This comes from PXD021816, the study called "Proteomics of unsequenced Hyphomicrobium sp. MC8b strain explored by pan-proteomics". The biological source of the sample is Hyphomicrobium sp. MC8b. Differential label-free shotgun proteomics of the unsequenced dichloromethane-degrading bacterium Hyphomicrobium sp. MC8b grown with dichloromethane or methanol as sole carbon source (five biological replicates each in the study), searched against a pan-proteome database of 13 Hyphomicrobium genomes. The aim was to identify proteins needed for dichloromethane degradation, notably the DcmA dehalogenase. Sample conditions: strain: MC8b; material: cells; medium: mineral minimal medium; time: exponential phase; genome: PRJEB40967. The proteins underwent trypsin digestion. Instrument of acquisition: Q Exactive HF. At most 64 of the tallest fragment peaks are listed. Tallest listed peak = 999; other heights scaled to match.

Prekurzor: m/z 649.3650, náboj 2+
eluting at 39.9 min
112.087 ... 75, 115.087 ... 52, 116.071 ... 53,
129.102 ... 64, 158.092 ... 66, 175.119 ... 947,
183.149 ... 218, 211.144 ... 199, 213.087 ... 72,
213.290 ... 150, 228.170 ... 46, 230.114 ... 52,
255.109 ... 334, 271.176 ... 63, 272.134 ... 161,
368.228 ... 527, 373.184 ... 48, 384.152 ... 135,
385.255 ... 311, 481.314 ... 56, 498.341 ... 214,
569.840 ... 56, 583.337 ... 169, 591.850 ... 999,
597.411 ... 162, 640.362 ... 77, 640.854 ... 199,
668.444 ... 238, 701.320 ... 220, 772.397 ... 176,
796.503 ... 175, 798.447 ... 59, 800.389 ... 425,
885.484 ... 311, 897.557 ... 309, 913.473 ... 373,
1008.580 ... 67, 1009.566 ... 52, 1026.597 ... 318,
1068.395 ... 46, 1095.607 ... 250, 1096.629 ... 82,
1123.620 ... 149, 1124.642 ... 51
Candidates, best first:
#1 DRETQAVLPLR (very high)
Formula: C55H96N18O18
Theoretical neutral mass: 1296.7150 Da
Matched intensity: 92%
Protein match: DNA topoisomerase 4 subunit B (parE, N0B6T4)
Stretches of unproven order: P9-L10
Peak identities: y1 at 175.119; y3 at 385.255; y4 at 498.341; y5 at 597.411; y6 at 668.444; y7 at 796.503; y8 at 897.557; y9 at 1026.597; y10^2 at 591.850; b2 at 272.134; b6 at 701.320; b7 at 800.389; b8 at 913.473; b10 at 1123.620; y1-NH3 at 158.092; y2-NH3 at 271.176; y3-NH3 at 368.228; y4-NH3 at 481.314; y9-H2O at 1008.580; y9-NH3 at 1009.566; y10-NH3^2 at 583.337; b2-NH3 at 255.109; b3-NH3 at 384.152; a3 at 373.184; a7 at 772.397; a8 at 885.484; a10 at 1095.607; precursor-H2O^2 at 640.362; precursor-NH3^2 at 640.854; internal LP-CO at 183.149; internal LP at 211.144; internal TQ at 230.114; R-NH3 immonium at 112.087